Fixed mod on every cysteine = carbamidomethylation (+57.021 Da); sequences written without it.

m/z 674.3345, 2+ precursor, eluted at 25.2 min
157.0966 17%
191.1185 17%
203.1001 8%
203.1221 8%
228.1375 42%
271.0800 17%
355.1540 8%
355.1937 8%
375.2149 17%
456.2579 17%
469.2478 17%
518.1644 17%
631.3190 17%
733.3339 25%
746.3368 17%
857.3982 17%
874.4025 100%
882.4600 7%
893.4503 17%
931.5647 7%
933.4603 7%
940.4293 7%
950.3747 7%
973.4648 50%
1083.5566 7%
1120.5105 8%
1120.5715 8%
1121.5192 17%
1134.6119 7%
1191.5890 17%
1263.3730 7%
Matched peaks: 631.3190 (y6) | 874.4025 (y8) | 973.4648 (y9) | 1191.5890 (y11) | 157.0966 (b2) | 228.1375 (b3) | 456.2579 (b5-18)
Interpretation: GVAFVENGGNLDR
Probability: 90%
Other possibilities: none
PTMs: none; Chemical formula: C57H90N18O20; Calculated mass: 1346.6579 Da; Error: -2.5 ppm; Protein: Protein CROWDED NUCLEI 1 isoform X2 (LOC101490789, A0A1S2Z3I6); Order not fixed by the main ion series: G1-V2, E6-N7, G8-R13

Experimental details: Species: Cicer arietinum. Phosphoproteome study of chickpea seeds across three sequential developmental phases (nutrient synthesis, accumulation and utilization), spanning the photoheterotrophic developing seed to mature and germinating seeds. TiO2-enriched phosphopeptides from each phase were analysed in triplicate. Peptides were generated by digestion with trypsin. For these measurements the instrument was TripleTOF 6600.